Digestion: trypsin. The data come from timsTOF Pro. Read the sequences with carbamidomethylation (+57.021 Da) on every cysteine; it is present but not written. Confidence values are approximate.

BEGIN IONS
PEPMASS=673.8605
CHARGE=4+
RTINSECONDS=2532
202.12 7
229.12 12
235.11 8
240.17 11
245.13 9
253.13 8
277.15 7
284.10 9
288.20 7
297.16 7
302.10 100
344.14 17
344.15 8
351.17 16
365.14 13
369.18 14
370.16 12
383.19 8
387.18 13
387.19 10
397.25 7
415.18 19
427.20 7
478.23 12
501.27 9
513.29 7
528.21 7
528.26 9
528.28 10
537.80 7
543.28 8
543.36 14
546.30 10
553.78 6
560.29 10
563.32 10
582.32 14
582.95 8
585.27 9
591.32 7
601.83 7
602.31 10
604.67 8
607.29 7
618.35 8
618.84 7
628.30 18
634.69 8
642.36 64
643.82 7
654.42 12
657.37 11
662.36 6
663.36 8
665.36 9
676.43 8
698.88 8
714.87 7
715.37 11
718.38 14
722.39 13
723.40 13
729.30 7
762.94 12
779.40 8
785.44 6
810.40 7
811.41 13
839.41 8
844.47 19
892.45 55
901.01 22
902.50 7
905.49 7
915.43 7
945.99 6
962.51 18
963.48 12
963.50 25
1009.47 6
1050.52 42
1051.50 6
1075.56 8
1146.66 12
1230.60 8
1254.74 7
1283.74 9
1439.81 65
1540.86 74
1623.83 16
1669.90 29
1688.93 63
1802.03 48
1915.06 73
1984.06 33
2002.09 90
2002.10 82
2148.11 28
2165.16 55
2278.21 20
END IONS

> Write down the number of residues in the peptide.
Residues: 24.

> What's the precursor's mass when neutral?
The expression (m/z − 1.00728) × 4 evaluates to 2691.413 Da.

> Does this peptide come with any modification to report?
Modifications to report: none.

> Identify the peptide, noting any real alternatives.
ADDILYSNLFTGVHGNYLRPSVIK
Chance of being right: 99%

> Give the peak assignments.
277.15 [internal LY], 302.10 [b3], 344.15 [internal DDI], 365.14 [internal YSN], 397.25 [internal PSVI], 415.18 [b4], 478.23 [internal LYSN], 528.28 [b5], 543.36 [y5], 563.32 [y15^3+], 642.36 [y11^2+], 722.39 [y19^3+], 844.47 [y15^2+], 901.01 [y16^2+], 1146.66 [y10], 1283.74 [y11], 1439.81 [y13], 1540.86 [y14], 1669.90 [y15-18], 1915.06 [y17], 1984.06 [y18-18], 2002.09 [y18], 2148.11 [y19-17], 2165.16 [y19], 2278.21 [y20]